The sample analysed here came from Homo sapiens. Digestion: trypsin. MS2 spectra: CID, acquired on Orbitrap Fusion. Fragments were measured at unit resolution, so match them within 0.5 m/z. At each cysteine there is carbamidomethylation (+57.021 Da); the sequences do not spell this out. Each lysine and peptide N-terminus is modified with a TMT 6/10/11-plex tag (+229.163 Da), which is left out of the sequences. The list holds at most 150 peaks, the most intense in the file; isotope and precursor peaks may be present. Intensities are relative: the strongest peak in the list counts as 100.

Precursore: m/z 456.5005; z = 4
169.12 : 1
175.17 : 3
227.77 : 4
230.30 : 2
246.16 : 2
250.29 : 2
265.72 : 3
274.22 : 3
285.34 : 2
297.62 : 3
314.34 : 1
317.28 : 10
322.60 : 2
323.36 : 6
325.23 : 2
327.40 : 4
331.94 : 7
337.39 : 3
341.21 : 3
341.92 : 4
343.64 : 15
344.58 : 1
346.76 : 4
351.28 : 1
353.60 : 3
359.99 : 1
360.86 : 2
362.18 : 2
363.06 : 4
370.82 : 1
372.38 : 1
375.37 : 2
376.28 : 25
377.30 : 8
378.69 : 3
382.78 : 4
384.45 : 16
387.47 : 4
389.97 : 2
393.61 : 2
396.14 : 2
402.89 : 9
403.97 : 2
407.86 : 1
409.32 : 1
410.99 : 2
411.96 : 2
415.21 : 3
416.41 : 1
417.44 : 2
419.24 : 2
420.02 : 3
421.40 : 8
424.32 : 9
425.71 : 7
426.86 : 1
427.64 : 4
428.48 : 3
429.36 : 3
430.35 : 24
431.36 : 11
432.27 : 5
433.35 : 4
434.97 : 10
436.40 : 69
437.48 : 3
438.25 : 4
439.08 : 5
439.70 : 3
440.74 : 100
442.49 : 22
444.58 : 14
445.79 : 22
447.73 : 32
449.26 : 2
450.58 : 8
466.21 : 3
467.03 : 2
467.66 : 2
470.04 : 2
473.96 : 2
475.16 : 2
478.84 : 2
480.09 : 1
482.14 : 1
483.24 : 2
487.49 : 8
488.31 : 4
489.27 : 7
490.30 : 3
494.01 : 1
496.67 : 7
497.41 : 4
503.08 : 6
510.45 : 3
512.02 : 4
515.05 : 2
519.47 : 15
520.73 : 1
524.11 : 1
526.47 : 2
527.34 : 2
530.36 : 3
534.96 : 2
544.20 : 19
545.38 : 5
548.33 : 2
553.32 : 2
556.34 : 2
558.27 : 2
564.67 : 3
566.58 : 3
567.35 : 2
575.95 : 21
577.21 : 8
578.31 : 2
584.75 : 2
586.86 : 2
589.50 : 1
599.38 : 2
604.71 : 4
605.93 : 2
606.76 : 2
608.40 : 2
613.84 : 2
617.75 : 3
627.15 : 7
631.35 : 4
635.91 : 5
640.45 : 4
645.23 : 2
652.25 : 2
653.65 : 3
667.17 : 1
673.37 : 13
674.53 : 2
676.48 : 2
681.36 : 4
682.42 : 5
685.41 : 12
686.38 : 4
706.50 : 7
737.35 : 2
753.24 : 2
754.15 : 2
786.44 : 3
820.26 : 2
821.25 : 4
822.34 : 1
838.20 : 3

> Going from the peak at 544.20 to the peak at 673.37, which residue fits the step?
gap=129.17; residue=glutamate (E); residue mass=129.04

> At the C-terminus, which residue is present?
R, that is, arginine.

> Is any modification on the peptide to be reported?
Yes, specifically oxidation on M6.

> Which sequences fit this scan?
SNLELM(ox)HTVVHAAR
Confidence: secure, 99%

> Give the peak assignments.
ion	m/z
y(1)	175.17
y(3) or b(1)	317.28
y(10) 3+	384.45
y(4)-H2O	436.40
y(4)-H2O M+1	437.48
y(8) 2+	445.79
y(9) 2+	519.47
b(3)	544.20
b(3) M+1	545.38
y(5)	553.32
y(10) 2+	575.95
b(4)	673.37
b(4) M+1	674.53
b(10) 2+	685.41
b(5)	786.44

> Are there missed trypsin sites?
None.

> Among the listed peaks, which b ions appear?
b3, b4, b5 and b10.

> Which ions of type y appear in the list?
y1, y5, y8, y9 and y10.

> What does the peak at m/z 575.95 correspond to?
Assignment for m/z 575.95: y(10) 2+, i.e. the last 10 residues (LMHTVVHAAR), charge 2+.